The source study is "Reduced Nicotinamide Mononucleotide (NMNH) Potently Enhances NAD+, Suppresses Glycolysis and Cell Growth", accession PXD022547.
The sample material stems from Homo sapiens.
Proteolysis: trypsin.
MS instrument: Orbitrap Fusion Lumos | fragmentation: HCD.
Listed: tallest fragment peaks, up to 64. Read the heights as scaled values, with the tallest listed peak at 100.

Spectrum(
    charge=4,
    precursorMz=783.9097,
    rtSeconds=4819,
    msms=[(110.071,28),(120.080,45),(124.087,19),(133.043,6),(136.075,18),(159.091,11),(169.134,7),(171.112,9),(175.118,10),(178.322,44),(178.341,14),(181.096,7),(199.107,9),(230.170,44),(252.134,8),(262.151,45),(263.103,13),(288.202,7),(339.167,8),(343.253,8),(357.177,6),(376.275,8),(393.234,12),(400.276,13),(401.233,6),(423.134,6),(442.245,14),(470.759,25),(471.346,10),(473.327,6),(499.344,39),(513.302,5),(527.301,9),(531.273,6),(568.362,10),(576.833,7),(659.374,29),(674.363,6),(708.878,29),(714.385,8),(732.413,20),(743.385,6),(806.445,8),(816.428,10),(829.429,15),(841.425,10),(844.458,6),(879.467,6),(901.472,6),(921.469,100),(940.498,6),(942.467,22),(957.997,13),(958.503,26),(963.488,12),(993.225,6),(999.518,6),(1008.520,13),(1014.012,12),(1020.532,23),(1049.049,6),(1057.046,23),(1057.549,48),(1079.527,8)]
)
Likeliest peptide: [TMT6plex]-LGVC[Carbamidomethyl]FDVPTASVTEIQEK[TMT6plex]WHDSR (0.99)
Modifications: a TMT 6/10/11-plex tag on the N-terminus, carbamidomethylation on C4 and a TMT 6/10/11-plex tag on K18
Monoisotopic mass: 3131.6116 Da
Precursor mass error: -0.6 ppm
Backbone bonds with an ion: 13 of 22
Protein match: Nucleolar RNA helicase 2 (DDX21, Q9NR30)
Location: 679-701
Protein's organism: Homo sapiens
Observed mass: 3131.610 Da
Peak labels:
  175.118 y_1 +R
  262.151 y_2 +S
  714.385 y_9^2
  829.429 y_11^2 +TE
  957.997 y_14^2 +ASV
  1008.520 y_15^2 +T
  1057.046 y_16^2 +P
  343.253 b_1 +[TMT6plex]-L
  400.276 b_2 +G
  499.344 b_3 +V
  659.374 b_4 +C[Carbamidomethyl]
  806.445 b_5 +F
  921.469 b_6 +D
  1020.532 b_7 +V
  999.518 y_15-18^2
  471.346 a_3
  171.112 int(PT-28)
  181.096 int(PT-18)
  199.107 int(PT)
  263.103 int(FD)
  357.177 int(PTAS)
  423.134 int(C[Carbamidomethyl]FD)
  110.071 imm. H
  120.080 imm. F
  133.043 imm. C(cam)
  159.091 imm. W
  230.170 tag ion
  958.503 y_14^2 iso1
  1057.549 y_16^2 iso1